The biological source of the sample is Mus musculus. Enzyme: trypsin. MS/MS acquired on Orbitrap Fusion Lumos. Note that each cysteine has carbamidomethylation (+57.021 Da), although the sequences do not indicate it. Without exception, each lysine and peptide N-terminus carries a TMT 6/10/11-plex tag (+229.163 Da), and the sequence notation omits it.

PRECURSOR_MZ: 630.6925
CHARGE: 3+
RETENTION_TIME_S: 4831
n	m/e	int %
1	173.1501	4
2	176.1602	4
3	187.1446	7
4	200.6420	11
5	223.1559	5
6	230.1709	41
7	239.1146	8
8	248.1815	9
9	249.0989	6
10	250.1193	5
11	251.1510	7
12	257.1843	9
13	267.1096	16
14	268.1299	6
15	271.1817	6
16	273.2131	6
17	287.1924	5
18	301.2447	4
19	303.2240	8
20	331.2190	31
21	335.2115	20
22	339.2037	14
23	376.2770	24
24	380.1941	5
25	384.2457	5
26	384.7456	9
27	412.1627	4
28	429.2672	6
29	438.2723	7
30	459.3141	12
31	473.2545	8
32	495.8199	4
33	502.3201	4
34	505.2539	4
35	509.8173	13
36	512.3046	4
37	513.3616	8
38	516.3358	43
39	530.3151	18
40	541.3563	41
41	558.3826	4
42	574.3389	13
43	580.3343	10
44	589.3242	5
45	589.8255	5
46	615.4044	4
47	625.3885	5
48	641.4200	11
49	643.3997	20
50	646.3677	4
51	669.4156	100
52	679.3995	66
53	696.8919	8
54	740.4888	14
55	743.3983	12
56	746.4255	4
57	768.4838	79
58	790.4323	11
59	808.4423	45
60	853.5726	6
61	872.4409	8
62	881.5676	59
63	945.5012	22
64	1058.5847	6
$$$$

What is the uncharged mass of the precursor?
(m/z − 1.00728) × 3 = 1889.056 Da.

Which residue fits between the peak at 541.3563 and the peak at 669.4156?
The peaks are 128.0593 apart, matching glutamine (Q) with residue mass 128.0586.

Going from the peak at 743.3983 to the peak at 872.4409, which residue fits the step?
The spacing comes out at 129.0426. That corresponds to glutamate (E), residue mass 129.0426.

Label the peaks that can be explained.
376.2770 y_1 | 580.3343 y_3 | 743.3983 y_4 | 872.4409 y_5 | 505.2539 y_6^2 | 331.2190 b_1 | 541.3563 b_3 | 669.4156 b_4 | 768.4838 b_5 | 881.5676 b_6 | 509.8173 b_7^2 | 574.3389 b_8^2 | 459.3141 y_2-CH4SO | 516.3358 y_3-CH4SO | 679.3995 y_4-CH4SO | 808.4423 y_5-CH4SO | 945.5012 y_6-CH4SO | 473.2545 y_6-CH4SO^2 | 1058.5847 y_7-CH4SO | 303.2240 a_1 | 513.3616 a_3 | 641.4200 a_4 | 740.4888 a_5 | 853.5726 a_6 | 223.1559 LH-CO internal | 239.1146 HE-CO internal | 249.0989 HE-H2O internal | 251.1510 LH internal | 267.1096 HE internal | 339.2037 PIQ internal | 380.1941 LHE internal | 438.2723 PIQV internal | 230.1709 intact tag

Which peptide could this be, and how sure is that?
1. TPIQVLHEYGM(+15.99)K 0.99

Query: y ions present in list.
y1, y3, y4, y5 and y6.

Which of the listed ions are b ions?
b1, b3, b4, b5, b6, b7 and b8.

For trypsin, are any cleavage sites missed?
Zero missed sites.

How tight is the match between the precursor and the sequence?
theoretical_mz=630.6902; error=+3.7 ppm.